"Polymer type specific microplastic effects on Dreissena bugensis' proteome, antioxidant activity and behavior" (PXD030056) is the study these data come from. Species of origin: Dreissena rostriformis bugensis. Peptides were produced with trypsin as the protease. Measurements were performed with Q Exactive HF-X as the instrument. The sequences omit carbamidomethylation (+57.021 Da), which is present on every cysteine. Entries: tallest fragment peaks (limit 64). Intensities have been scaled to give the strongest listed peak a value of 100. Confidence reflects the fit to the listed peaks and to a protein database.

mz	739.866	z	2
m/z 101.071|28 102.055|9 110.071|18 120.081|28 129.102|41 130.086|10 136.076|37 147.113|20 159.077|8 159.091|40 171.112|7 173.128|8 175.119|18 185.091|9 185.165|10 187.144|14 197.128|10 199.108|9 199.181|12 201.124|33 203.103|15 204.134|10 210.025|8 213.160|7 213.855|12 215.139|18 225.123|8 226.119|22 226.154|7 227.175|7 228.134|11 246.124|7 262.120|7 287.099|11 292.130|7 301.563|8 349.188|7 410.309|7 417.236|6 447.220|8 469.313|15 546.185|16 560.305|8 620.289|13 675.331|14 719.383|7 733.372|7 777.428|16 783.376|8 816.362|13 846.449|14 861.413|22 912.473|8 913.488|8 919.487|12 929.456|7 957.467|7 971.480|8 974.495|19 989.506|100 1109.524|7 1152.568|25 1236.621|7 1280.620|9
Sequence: TPQYPDMILSASR - more likely than not
Explained peaks:
m/z 101.071|28(Imm-Q) 102.055|9(unknown) 110.071|18(unknown) 120.081|28(unknown) 129.102|41(unknown) 130.086|10(unknown) 136.076|37(Imm-Y) 147.113|20(unknown) 159.077|8(unknown) 159.091|40(unknown) 171.112|7(a2) 173.128|8(unknown) 175.119|18(y1) 185.091|9(unknown) 185.165|10(unknown) 187.144|14(unknown) 197.128|10(unknown) 199.108|9(b2) 199.181|12(unknown) 201.124|33(unknown) 203.103|15(unknown) 204.134|10(unknown) 210.025|8(unknown) 213.160|7(unknown) 213.855|12(unknown) 215.139|18(unknown) 225.123|8(unknown) 226.119|22(unknown) 226.154|7(unknown) 227.175|7(unknown) 228.134|11(unknown) 246.124|7(unknown) 262.120|7(unknown) 287.099|11(unknown) 292.130|7(unknown) 301.563|8(unknown) 349.188|7(unknown) 410.309|7(unknown) 417.236|6(unknown) 447.220|8(unknown) 469.313|15(unknown) 546.185|16(unknown) 560.305|8(unknown) 620.289|13(unknown) 675.331|14(unknown) 719.383|7(unknown) 733.372|7(unknown) 777.428|16(y7) 783.376|8(unknown) 816.362|13(unknown) 846.449|14(unknown) 861.413|22(unknown) 912.473|8(unknown) 913.488|8(unknown) 919.487|12(unknown) 929.456|7(unknown) 957.467|7(unknown) 971.480|8(unknown) 974.495|19(unknown) 989.506|100(y9) 1109.524|7(unknown) 1152.568|25(y10) 1236.621|7(unknown) 1280.620|9(y11)